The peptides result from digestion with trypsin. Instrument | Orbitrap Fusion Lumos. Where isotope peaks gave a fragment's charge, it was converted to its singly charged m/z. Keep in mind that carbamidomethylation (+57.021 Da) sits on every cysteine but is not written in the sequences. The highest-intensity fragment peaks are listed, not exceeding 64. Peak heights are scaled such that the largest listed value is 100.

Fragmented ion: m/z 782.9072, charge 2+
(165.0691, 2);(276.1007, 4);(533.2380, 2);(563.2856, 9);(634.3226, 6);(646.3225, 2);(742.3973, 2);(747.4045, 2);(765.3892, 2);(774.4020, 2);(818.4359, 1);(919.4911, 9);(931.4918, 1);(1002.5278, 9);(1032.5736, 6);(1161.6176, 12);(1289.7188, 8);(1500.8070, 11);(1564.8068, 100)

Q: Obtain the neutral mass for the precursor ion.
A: Using (m/z − 1.00728) × 2, the mass is 1563.800 Da.

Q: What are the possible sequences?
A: M(ox)QKEITALAPSTMK
ID confidence: high, 99%

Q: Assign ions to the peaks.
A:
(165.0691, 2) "n/a";(276.1007, 4) "b(2)";(533.2380, 2) "b(4)";(563.2856, 9) "y(5)";(634.3226, 6) "y(6)";(646.3225, 2) "b(5)";(742.3973, 2) "n/a";(747.4045, 2) "y(7)";(765.3892, 2) "n/a";(774.4020, 2) "n/a";(818.4359, 1) "y(8)";(919.4911, 9) "y(9)";(931.4918, 1) "b(8)";(1002.5278, 9) "b(9)";(1032.5736, 6) "y(10)";(1161.6176, 12) "y(11)";(1289.7188, 8) "y(12)";(1500.8070, 11) "n/a";(1564.8068, 100) "prec"

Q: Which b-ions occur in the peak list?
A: b2, b4, b5, b8 and b9.

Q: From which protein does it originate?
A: Actin, cytoplasmic 2 (Actg1, P63260), residues 313 to 326; the same sequence is also encoded elsewhere (other genes: 5).